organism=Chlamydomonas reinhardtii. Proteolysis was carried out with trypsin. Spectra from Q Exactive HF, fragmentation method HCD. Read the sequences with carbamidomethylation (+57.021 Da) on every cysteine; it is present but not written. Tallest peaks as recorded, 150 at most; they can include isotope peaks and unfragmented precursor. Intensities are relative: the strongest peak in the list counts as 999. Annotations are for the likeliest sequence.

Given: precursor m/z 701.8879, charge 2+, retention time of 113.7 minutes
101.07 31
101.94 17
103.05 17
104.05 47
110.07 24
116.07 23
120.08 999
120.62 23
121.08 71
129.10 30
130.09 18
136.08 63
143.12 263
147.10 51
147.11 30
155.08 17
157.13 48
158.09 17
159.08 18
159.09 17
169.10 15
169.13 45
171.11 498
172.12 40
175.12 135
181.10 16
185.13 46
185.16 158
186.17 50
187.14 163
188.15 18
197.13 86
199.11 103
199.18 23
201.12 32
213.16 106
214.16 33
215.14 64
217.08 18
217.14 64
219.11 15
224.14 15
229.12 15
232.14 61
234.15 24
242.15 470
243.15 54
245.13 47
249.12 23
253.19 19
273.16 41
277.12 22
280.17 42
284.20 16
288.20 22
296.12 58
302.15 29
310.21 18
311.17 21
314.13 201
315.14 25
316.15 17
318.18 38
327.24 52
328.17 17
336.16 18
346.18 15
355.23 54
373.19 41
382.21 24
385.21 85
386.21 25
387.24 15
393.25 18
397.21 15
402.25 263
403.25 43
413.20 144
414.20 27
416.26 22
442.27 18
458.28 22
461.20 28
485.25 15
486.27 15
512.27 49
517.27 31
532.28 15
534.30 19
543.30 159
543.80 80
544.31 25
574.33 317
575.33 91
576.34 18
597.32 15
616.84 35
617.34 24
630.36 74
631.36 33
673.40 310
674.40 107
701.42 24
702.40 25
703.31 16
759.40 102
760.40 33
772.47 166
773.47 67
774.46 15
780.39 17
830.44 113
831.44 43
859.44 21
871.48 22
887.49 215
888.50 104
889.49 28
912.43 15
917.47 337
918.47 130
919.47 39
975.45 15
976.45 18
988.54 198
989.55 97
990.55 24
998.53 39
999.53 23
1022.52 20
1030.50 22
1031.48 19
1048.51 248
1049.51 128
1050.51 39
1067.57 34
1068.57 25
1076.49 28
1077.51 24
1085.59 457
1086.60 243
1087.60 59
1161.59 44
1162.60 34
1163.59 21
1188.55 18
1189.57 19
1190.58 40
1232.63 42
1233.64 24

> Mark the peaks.
- 101.07: Imm-Q
- 120.08: Imm-F
- 121.08: Imm-F isotope
- 143.12: a2
- 158.09: y1-NH3
- 159.08: internal GT
- 171.11: b2
- 172.12: b2 isotope
- 175.12: y1
- 181.10: internal PT-H2O
- 199.11: internal PT
- 217.08: internal TD
- 217.14: internal FP-CO
- 242.15: internal QL
- 243.15: internal QL isotope
- 245.13: internal FP
- 288.20: y2
- 296.12: internal PTD-H2O
- 314.13: internal PTD
- 315.14: internal PTD isotope
- 316.15: internal TDV
- 318.18: b3
- 328.17: internal FPT-H2O
- 346.18: internal FPT
- 413.20: internal PTDV
- 414.20: internal PTDV isotope
- 416.26: y3
- 461.20: internal FPTD
- 512.27: internal PTDVV
- 534.30: y10-H2O 2+
- 543.30: y10 2+
- 543.80: y10 2+ isotope
- 544.31: y10 2+ 2nd isotope
- 574.33: y5
- 575.33: y5 isotope
- 576.34: y5 2nd isotope
- 616.84: y11 2+
- 617.34: y11 2+ isotope
- 673.40: y6
- 674.40: y6 isotope
- 772.47: y7
- 773.47: y7 isotope
- 887.49: y8
- 888.50: y8 isotope
- 889.49: y8 2nd isotope
- 988.54: y9
- 989.55: y9 isotope
- 990.55: y9 2nd isotope
- 1067.57: y10-H2O
- 1068.57: y10-H2O isotope
- 1085.59: y10
- 1086.60: y10 isotope
- 1087.60: y10 2nd isotope

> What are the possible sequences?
{"GLFPTDVVGTQLR": "almost certain, 99%"}